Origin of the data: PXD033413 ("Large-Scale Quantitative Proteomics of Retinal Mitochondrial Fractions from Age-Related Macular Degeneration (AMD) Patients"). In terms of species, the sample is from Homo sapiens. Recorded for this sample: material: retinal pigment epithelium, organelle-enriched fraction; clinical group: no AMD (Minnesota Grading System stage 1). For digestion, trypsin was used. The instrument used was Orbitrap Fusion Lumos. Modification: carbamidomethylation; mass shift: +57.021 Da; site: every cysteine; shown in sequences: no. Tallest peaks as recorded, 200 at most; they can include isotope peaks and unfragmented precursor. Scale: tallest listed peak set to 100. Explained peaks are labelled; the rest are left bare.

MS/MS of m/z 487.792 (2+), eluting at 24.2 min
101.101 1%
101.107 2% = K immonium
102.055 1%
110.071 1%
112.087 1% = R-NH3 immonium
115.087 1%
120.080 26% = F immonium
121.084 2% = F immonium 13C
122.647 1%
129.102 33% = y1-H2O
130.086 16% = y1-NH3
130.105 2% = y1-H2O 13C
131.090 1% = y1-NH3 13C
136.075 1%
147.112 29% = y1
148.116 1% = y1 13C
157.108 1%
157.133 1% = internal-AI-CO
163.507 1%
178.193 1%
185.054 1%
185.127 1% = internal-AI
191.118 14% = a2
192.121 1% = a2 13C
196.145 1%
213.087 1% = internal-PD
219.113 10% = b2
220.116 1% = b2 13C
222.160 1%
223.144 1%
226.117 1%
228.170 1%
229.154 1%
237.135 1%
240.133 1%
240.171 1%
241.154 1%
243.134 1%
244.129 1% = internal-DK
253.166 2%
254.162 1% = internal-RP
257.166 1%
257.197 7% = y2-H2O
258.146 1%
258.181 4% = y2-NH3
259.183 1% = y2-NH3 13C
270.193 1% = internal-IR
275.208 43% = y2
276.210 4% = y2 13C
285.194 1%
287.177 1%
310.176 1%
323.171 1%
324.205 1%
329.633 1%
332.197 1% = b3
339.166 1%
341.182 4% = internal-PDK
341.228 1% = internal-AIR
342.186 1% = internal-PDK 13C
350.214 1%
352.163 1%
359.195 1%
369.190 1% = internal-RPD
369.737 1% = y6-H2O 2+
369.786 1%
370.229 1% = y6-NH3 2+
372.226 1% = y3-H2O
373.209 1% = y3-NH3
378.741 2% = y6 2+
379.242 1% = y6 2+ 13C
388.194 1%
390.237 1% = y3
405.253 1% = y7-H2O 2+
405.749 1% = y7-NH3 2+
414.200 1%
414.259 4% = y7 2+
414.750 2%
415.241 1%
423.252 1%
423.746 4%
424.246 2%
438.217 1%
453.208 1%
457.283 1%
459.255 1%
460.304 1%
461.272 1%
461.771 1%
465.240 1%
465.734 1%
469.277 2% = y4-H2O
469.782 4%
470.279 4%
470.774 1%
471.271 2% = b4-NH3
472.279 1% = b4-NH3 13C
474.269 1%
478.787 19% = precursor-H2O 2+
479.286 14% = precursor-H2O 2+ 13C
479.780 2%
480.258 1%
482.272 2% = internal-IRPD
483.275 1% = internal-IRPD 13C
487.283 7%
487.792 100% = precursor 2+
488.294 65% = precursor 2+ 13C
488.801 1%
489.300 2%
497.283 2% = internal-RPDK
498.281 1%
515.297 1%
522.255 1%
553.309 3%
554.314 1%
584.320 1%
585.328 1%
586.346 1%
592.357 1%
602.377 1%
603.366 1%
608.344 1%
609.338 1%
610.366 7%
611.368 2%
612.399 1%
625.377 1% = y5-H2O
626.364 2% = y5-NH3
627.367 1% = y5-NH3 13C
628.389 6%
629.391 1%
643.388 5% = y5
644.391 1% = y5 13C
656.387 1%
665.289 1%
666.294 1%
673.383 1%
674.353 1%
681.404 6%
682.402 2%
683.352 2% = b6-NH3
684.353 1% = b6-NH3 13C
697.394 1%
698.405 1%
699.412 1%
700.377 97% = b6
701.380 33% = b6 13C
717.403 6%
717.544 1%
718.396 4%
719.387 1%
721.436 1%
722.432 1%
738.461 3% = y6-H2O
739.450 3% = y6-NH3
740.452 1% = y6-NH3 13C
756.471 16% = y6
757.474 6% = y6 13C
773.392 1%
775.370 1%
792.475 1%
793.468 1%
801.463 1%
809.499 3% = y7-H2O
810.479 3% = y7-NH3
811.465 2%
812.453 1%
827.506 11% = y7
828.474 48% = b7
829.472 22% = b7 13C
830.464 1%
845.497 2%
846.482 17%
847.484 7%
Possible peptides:
1. FAIRPDKK	0.99
Share of listed intensity explained: 84%; Backbone bonds with an ion: 6 of 7; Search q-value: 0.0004; Taxon: Homo sapiens; Precursor neutral mass: 973.569 Da; Order not fixed by the main ion series: R4-P5